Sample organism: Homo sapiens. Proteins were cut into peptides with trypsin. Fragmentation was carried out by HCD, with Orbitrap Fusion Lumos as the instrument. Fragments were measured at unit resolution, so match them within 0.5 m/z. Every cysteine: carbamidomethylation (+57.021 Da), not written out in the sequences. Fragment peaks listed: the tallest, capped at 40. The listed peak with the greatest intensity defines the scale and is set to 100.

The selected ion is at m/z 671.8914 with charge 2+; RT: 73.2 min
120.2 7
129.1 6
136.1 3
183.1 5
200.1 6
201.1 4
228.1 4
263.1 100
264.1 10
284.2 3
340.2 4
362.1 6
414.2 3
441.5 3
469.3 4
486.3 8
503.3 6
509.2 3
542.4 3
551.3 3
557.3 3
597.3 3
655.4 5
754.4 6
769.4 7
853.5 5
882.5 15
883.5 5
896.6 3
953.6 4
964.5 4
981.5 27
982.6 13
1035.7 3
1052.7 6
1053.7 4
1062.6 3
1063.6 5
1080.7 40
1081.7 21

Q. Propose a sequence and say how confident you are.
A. KVGEQLNLVVPF (prob. 99%)

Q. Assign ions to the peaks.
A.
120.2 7 imm. F
129.1 6 unknown
136.1 3 unknown
183.1 5 unknown
200.1 6 a2
201.1 4 unknown
228.1 4 b2
263.1 100 y2
264.1 10 unknown
284.2 3 unknown
340.2 4 unknown
362.1 6 y3
414.2 3 b4
441.5 3 unknown
469.3 4 unknown
486.3 8 unknown
503.3 6 unknown
509.2 3 unknown
542.4 3 b5
551.3 3 unknown
557.3 3 y5-17
597.3 3 unknown
655.4 5 b6
754.4 6 unknown
769.4 7 b7
853.5 5 unknown
882.5 15 b8
883.5 5 b8 13C
896.6 3 unknown
953.6 4 a9
964.5 4 b9-17
981.5 27 b9
982.6 13 b9 13C
1035.7 3 unknown
1052.7 6 a10
1053.7 4 unknown
1062.6 3 b10-18
1063.6 5 b10-17
1080.7 40 b10
1081.7 21 b10 13C